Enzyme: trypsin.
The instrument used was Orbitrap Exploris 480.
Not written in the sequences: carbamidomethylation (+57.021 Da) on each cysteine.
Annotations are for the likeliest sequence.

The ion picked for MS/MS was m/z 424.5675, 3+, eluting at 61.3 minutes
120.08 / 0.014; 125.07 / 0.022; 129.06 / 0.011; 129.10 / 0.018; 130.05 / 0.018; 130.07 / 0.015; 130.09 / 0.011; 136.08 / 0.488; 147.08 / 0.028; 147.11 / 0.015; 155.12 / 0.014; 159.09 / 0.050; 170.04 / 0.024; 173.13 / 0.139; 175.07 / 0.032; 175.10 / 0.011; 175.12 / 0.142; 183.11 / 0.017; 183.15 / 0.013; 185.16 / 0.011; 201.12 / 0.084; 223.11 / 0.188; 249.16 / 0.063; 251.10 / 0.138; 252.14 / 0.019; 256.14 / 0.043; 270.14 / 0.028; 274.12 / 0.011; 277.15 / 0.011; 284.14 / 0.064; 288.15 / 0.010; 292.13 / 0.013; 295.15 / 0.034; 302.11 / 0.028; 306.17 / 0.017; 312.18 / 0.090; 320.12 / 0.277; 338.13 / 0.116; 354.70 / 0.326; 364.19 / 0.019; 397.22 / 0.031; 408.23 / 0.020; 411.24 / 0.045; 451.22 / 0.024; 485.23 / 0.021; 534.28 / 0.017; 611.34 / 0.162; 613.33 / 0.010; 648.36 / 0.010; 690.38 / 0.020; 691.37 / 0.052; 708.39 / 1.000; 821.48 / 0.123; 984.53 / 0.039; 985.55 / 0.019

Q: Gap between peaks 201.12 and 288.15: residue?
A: Observed difference: 87.03. Matching residue: serine (S). Residue mass: 87.03.

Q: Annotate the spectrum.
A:
ion	m/z
y5	708.39
Imm-Y	136.08
y5^2	354.70
int SSY-H2O	320.12
int SY-CO	223.11
y4	611.34
y1	175.12
a2	173.13
int SY	251.10
y6	821.48
int SSY	338.13
y2	312.18
b2	201.12
int PW	284.14
int YL-CO	249.16
y5-NH3	691.37
Imm-W	159.09
y6^2	411.24
int PW-CO	256.14
y2-NH3	295.15
int SS	175.07
int LPW	397.22
b3-H2O	270.14
int SS-CO	147.08
b4	451.22
y3-NH3	408.23
int SYL	364.19
y4^2	306.17
int PWIH	534.28
b2-H2O	183.11
int YL	277.15
b3	288.15

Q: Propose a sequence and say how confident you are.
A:
1. ISSYLPWIHR	99%

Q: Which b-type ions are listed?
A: b2, b3 and b4.

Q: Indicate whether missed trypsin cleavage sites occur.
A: No site was missed.

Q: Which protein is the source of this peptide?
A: Haptoglobin (hp, A0A1Z1ED57), residues 285 to 294.

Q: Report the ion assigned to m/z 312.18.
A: Identity of m/z 312.18: y2 - the last 2 residues (HR), charge 1+.